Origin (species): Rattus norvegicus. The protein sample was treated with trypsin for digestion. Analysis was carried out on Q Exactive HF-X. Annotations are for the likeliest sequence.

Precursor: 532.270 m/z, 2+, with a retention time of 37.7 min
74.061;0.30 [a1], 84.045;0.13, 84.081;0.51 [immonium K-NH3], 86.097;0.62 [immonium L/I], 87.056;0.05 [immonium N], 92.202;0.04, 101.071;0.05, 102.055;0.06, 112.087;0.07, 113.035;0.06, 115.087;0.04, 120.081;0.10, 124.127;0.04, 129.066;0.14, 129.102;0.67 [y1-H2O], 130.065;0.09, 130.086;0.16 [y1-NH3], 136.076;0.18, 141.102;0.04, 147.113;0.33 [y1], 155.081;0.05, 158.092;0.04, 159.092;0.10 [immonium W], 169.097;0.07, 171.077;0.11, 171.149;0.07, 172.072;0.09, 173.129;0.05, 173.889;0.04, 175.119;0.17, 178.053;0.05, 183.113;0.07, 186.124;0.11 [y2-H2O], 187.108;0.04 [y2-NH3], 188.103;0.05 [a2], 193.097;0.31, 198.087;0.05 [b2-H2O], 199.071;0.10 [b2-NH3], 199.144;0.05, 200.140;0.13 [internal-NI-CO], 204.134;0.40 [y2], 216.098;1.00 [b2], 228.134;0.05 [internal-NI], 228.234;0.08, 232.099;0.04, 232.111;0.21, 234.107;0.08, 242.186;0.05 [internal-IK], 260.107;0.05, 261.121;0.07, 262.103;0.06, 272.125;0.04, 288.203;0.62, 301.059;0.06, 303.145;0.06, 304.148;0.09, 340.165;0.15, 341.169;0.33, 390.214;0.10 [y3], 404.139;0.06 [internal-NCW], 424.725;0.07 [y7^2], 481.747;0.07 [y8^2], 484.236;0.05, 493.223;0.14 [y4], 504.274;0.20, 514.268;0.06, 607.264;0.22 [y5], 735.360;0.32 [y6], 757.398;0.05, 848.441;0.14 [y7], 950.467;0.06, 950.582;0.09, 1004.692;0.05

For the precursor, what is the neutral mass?
Subtract 1.00728 from the m/z and multiply the result by 2: 1062.525 Da.

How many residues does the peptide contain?
The peptide has 9 residues.

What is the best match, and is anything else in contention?
TNIKNCWGK (prob. 99%)